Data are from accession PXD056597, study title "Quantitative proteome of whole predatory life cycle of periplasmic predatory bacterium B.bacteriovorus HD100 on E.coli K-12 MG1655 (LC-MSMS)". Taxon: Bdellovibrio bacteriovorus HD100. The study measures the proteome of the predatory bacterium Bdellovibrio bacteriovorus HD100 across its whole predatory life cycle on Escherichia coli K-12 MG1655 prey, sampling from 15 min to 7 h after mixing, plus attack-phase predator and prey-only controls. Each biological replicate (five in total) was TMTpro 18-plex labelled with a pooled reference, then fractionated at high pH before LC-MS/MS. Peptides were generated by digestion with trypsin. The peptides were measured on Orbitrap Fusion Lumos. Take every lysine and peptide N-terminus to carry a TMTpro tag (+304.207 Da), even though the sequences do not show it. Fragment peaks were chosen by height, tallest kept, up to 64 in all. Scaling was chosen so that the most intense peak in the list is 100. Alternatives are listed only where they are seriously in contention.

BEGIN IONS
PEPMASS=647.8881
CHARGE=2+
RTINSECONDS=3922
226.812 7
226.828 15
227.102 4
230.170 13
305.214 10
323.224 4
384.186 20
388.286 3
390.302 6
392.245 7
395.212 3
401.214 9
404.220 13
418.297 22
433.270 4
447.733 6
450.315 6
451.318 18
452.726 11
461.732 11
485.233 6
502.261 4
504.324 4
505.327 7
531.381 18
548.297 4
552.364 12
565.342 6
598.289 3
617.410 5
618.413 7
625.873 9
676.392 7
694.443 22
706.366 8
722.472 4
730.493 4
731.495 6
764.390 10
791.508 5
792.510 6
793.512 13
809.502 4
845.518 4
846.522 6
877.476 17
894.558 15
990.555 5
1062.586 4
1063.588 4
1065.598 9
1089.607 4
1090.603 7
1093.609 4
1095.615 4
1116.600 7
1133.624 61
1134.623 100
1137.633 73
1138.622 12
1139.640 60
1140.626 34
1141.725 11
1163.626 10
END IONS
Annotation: y3 +PER at 401.214 | y4 +T at 502.261 | y6 +YV at 764.390 | y7 +I at 877.476 | b1 +L at 418.297 | b2 +I at 531.381 | b3 +Y at 694.443 | b4 +V at 793.512 | b5 +T at 894.558 | y3-NH3 at 384.186 | y4-NH3 at 485.233 | a1 at 390.302 | tag ion at 305.214
Peptide matches:
1. LIYVTPER | leaning
2. LLYVTPER | doubtful
Observed mass: 1293.762 Da